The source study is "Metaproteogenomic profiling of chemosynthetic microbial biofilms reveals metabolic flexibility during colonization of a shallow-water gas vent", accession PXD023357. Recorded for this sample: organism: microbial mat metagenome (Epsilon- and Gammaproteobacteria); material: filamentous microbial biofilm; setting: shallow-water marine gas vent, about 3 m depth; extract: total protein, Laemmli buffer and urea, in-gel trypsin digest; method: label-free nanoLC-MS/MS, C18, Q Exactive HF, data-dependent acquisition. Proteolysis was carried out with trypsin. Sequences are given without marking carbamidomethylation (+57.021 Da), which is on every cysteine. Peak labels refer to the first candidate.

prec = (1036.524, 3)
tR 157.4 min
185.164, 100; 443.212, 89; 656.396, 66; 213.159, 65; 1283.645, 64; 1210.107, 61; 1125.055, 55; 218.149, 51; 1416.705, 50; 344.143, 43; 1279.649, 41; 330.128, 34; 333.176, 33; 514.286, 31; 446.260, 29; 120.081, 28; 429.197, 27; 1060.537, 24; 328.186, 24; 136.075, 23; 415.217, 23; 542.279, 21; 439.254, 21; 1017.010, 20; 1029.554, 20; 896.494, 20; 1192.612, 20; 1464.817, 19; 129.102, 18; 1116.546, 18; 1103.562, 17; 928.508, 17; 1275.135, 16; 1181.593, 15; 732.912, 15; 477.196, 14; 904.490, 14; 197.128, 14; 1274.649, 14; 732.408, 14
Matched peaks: no ion series assigned
Peptide call: no reliable match
Precursor neutral mass: 3106.550 Da